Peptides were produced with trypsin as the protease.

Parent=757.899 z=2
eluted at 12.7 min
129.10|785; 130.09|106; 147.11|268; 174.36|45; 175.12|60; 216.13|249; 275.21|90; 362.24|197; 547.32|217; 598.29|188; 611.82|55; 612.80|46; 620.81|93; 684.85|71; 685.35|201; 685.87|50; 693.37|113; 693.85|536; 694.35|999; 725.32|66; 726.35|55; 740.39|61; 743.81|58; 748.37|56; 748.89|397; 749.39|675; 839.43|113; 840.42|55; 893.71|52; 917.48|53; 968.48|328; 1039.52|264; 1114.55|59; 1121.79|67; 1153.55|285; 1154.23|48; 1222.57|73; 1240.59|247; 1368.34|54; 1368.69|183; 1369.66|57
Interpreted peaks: 129.10 -> y1-H2O | 130.09 -> y1-NH3 | 147.11 -> y1 | 216.13 -> internal-SK | 275.21 -> y2 | 362.24 -> y3 | 547.32 -> y5 | 598.29 -> b6 | 620.81 -> b12^2+ | 684.85 -> b13^2+ | 685.35 -> y12-NH3^2+ | 726.35 -> b7 | 748.89 -> prec-H2O^2+ | 749.39 -> prec-NH3^2+ | 839.43 -> b8 | 968.48 -> b9 | 1039.52 -> b10 | 1153.55 -> b11 | 1222.57 -> b12-H2O | 1240.59 -> b12 | 1368.69 -> b13
Possible identities:
1. GAPTRDQLEANSKK [secure]
Mods: none
Formula: C62H107N21O23
Monoisotopic mass: 1513.7849 Da
Share of listed intensity explained: 66%
Bond coverage: 8 of 13